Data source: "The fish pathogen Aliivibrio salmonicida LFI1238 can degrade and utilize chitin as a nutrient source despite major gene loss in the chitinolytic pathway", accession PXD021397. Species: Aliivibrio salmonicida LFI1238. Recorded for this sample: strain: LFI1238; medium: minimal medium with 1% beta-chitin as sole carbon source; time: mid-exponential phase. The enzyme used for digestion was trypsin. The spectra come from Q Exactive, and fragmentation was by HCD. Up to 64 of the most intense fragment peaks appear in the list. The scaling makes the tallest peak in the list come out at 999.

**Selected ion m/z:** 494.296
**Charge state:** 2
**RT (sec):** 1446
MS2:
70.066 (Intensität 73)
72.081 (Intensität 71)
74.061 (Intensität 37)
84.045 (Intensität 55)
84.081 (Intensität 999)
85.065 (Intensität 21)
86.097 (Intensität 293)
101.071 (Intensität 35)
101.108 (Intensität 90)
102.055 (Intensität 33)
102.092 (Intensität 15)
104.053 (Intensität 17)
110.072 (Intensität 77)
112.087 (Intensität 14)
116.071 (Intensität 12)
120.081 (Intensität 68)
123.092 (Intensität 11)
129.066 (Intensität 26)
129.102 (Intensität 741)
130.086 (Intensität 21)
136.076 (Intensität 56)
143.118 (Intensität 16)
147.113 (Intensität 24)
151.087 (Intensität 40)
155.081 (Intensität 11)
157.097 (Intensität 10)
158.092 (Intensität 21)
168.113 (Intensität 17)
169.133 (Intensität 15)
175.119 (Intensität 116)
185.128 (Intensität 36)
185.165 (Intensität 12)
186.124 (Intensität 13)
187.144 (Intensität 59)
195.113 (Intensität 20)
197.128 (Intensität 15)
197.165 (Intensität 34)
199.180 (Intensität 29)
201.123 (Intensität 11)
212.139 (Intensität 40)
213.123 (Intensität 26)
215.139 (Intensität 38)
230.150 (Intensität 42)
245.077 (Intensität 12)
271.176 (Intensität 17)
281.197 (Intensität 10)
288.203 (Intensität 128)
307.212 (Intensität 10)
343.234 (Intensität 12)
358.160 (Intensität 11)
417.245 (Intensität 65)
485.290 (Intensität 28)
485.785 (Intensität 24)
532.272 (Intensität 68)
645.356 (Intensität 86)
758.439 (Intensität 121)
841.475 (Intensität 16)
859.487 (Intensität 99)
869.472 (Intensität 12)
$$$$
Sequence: KTLIDELR, probability 50%; or KTIIDELR, probability 50%
Mass alone cannot separate the I and L versions.
Fragment ions (top candidate): imm K-NH3 at 84.081 | imm L/I at 86.097 | y2+ at 288.203 | y6+ at 758.439 | y1+ at 175.119 | y7+ at 859.487 | a1+ at 101.108 | y5+ at 645.356 | y4+ at 532.272 | y3+ at 417.245 | imm E-H2O at 84.045 | b2+ at 230.150 | b2-H2O+ at 212.139 | imm T at 74.061 | imm E at 102.055 | precursor-H2O++ at 485.290 | b2-NH3+ at 213.123 | precursor-NH3++ at 485.785 | y1-NH3+ at 158.092 | y2-NH3+ at 271.176 | y7-H2O+ at 841.475 | imm R-NH3 at 112.087 | b3+ at 343.234 | internal IDE at 358.160